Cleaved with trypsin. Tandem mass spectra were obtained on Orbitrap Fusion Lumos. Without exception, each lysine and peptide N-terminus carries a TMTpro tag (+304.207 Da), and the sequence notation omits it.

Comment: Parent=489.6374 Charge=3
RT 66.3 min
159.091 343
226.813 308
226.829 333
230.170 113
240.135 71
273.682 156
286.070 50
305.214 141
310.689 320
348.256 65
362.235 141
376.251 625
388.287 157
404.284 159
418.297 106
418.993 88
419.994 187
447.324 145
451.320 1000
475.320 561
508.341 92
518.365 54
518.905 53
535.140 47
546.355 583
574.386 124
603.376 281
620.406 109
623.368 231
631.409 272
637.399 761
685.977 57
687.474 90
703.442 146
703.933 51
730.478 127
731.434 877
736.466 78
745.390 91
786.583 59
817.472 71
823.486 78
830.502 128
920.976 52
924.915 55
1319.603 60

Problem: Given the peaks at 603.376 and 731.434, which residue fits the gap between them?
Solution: Gap 128.058: glutamine (Q), residue mass 128.059.

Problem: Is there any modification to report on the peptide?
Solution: No, none to report.

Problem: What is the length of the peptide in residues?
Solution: Residues: 8.

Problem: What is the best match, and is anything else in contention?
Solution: GLAGQVWK (99%)

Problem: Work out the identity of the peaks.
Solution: 451.320 -> y1+ +K | 637.399 -> y2+ +W | 736.466 -> y3+ +V | 362.235 -> b1+ +G | 475.320 -> b2+ +L | 546.355 -> b3+ +A | 603.376 -> b4+ +G | 731.434 -> b5+ +Q | 830.502 -> b6+ +V | 310.689 -> y2-NH3++ | 447.324 -> a2+ | 518.365 -> a3+ | 703.442 -> a5+ | 159.091 -> imm W | 305.214 -> cleaved tag

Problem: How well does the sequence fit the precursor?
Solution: A theoretical m/z of 489.6374 puts the error at +0.1 ppm.

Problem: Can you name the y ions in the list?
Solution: y1, y2 and y3.